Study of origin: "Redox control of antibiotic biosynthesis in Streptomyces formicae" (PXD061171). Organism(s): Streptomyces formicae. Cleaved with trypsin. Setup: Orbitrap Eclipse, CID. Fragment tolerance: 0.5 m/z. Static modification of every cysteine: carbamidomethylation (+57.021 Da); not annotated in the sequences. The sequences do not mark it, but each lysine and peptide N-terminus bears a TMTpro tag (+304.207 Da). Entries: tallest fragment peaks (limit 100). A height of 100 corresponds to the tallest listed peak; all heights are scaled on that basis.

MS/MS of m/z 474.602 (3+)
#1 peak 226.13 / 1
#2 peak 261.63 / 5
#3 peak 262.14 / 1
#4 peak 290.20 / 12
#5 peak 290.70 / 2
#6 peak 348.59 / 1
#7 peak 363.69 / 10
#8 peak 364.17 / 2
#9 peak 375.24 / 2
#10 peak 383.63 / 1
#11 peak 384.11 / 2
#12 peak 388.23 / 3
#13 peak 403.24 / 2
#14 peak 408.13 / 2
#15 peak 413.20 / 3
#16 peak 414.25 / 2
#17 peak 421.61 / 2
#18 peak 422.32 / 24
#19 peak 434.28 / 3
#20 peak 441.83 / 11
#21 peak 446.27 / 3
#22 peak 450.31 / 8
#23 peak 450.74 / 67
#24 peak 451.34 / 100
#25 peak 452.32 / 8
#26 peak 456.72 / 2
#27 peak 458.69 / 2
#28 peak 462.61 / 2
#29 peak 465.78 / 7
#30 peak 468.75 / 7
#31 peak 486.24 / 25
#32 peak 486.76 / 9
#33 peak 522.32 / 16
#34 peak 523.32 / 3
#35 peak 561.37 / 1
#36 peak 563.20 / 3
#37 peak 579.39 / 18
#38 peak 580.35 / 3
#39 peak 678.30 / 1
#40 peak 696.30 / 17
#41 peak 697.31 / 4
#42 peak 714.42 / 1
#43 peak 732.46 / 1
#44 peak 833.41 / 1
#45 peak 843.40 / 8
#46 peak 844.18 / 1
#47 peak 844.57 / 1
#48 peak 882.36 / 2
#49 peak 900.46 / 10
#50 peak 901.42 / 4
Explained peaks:
  261.63 y2++
  290.20 y3++
  363.69 y4++
  422.32 b4++
  434.28 b1+
  441.83 b5-H2O++
  450.74 b5++
  451.34 y1+
  452.32 y1+ 13C
  468.75 precursor-H2O+++
  522.32 y2+
  523.32 y2+ 13C
  579.39 y3+
  580.35 y3+ 13C
  696.30 b3+
  697.31 b3+ 13C
  843.40 b4+
  882.36 b5-H2O+
  900.46 b5+
  901.42 b5+ 13C
Candidate peptides:
1) EFDFGAK (99%)
Bonds covered: 5 of 6 | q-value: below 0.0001 | From protein: 3-isopropylmalate dehydrogenase (leuB, A0A291QGM3) | Residues: 44-50 | Observed mass: 1420.784 Da